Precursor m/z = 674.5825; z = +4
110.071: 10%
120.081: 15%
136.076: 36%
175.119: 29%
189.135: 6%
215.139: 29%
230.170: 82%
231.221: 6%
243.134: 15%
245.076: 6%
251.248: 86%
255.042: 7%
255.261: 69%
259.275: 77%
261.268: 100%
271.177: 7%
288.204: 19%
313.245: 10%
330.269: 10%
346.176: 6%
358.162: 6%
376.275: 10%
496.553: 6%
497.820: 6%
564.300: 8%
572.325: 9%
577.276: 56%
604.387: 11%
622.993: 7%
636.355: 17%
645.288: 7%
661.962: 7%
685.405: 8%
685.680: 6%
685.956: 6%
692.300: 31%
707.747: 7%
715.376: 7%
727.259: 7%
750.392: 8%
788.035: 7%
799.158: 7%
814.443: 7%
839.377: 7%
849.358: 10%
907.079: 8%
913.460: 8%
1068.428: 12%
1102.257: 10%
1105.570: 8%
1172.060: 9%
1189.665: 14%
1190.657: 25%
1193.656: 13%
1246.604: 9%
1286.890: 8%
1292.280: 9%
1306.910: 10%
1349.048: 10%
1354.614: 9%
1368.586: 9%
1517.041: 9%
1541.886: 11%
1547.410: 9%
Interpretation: LEDYK(tmt)NYK(tmt)DDNFDC(cam)ELR [0.99]
PTMs: a TMT 6/10/11-plex tag on K5, a TMT 6/10/11-plex tag on K8 and carbamidomethylation on C14; Molecular formula: C112[13C]8H181N27[15N]2O39S; Theoretical neutral mass: 2694.3001 Da; Mass error: +0.3 ppm; Species: Mytilus galloprovincialis
Identified fragments:
ion	m/z
immonium F	120.081
immonium Y	136.076
y1	175.119
a2	215.139
cleaved tag	230.170
b2	243.134
y2-NH3	271.177
y2	288.204
b3	358.162
y4	577.276
int(DYK(tmt))	636.355
y5	692.300
b9++	814.443
y6	839.377

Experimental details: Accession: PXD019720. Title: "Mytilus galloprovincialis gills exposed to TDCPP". Organism of origin: Mytilus galloprovincialis. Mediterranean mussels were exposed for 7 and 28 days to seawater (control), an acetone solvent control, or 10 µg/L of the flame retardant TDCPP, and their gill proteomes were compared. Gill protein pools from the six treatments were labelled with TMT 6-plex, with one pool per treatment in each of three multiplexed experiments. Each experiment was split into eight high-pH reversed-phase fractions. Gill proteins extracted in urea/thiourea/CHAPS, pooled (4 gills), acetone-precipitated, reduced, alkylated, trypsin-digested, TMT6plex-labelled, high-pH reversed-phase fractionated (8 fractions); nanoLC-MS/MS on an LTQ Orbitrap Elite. Sample details: run type: fraction series; material: gills; mixed conditions: control, solvent control (acetone) and TDCPP 10 µg/L at 7 and 28 days; extract: high pH reversed-phase peptide fraction; fraction: fraction 2. Peptides were generated by digestion with trypsin. The mass spectrometer used for acquisition was LTQ Orbitrap Elite.